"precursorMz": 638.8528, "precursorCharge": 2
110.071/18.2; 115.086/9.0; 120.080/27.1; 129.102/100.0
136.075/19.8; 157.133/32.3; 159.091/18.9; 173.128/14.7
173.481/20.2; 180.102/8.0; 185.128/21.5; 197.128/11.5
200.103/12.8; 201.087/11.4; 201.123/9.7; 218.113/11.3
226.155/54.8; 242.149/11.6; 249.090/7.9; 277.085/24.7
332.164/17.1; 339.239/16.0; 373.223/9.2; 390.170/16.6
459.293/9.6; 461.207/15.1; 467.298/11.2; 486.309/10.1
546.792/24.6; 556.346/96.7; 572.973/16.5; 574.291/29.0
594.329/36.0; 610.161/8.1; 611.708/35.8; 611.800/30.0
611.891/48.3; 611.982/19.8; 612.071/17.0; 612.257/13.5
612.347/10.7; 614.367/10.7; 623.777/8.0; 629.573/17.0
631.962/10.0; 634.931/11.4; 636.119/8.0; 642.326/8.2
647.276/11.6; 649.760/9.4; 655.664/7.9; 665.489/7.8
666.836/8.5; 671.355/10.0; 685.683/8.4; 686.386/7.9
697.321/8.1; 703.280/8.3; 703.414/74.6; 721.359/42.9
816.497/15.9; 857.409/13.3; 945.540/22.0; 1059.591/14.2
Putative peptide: ALM(+15.99)ELFPKLQA
Confidence: 99%
Mods: oxidation on M3; Elemental formula: C59H97N13O16S; Explained intensity: 46%; Bonds covered: 8 of 10; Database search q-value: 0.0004; Organism: Homo sapiens
Marked peaks: {"120.080": "Imm-F", "157.133": "a(2)", "185.128": "b(2)", "200.103": "y(2)-18", "201.087": "y(2)-17", "218.113": "y(2)", "332.164": "b(3)", "339.239": "int. PKL", "373.223": "int. FPK", "390.170": "int. LM(+15.99)E", "459.293": "y(4)", "461.207": "b(4)", "467.298": "int. PKLQ", "486.309": "int. LFPK", "546.792": "y(9)^2", "556.346": "y(5)", "574.291": "b(5)", "594.329": "b(10)^2", "686.386": "y(6)-17", "703.414": "y(6)", "721.359": "b(6)", "816.497": "y(7)", "945.540": "y(8)", "1059.591": "b(9)"}

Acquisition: This one is from Homo sapiens. Was there a digestion step? No, the peptides were measured without protease treatment. Mass spectrometer Orbitrap Fusion, fragmentation HCD.